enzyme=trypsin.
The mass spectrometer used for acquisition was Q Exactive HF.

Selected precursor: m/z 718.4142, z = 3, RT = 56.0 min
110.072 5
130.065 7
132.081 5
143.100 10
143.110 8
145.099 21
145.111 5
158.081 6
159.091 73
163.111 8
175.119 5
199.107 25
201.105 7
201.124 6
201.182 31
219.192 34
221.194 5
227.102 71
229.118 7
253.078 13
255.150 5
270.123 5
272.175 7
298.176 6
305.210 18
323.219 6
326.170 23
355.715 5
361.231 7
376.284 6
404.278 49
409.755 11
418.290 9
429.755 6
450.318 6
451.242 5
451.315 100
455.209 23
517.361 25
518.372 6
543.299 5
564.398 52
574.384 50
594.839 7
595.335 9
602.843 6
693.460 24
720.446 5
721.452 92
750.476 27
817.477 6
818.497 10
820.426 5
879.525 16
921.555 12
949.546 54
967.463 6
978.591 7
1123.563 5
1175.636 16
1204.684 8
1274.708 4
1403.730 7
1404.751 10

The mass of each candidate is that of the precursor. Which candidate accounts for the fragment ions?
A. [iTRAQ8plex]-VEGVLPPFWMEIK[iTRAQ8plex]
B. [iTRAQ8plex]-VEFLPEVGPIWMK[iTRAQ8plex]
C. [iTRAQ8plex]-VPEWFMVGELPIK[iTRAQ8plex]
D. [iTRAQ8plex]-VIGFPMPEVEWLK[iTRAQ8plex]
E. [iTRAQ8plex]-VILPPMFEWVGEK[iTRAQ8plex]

D
Matched b and y fragment ions: 3 for A, 3 for B, 3 for C, 16 for D and 3 for E.

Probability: 99%
Peak assignments: 451.315 -> y(1) +K[iTRAQ8plex] | 564.398 -> y(2) +L | 750.476 -> y(3) +W | 879.525 -> y(4) +E | 978.591 -> y(5) +V | 1204.684 -> y(7) +PE | 602.843 -> y(7)++ | 404.278 -> b(1) +[iTRAQ8plex]-V | 517.361 -> b(2) +I | 574.384 -> b(3) +G | 721.452 -> b(4) +F | 818.497 -> b(5) +P | 949.546 -> b(6) +M | 1175.636 -> b(8) +PE | 1274.708 -> b(9) +V | 1403.730 -> b(10) +E | 376.284 -> a(1) | 693.460 -> a(4) | 199.107 -> internal PE-CO | 201.124 -> internal EV-CO | 227.102 -> internal PE | 229.118 -> internal EV | 326.170 -> internal PEV | 455.209 -> internal PEVE | 159.091 -> immonium W | 305.210 -> cleaved tag